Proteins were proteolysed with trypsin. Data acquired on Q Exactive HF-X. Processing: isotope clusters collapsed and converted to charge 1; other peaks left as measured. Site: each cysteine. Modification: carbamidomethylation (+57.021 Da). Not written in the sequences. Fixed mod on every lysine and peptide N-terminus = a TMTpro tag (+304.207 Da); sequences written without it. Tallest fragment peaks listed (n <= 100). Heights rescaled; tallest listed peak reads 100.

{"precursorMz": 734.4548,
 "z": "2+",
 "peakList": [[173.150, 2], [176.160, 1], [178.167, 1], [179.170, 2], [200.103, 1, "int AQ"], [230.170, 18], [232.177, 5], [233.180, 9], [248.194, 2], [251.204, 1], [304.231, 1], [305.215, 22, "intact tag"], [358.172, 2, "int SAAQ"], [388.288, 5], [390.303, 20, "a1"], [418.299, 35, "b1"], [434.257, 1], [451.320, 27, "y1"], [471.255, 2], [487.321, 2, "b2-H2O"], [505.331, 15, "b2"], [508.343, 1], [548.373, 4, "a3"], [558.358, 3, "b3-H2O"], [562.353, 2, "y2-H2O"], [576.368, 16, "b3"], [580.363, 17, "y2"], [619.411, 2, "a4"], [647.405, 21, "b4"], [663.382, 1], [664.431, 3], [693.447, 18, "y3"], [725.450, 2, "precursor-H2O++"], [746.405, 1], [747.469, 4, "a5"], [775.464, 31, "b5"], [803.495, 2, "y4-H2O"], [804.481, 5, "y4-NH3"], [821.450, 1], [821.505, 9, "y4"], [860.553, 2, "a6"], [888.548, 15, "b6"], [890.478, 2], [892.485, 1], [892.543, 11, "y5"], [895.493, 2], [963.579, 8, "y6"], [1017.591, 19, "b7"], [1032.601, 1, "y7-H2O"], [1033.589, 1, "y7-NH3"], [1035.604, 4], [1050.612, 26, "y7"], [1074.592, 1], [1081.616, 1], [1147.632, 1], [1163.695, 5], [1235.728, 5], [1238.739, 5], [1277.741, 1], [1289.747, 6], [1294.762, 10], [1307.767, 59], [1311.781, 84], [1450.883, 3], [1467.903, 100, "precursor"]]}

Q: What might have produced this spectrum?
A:
1) ISAAQLEK (0.99)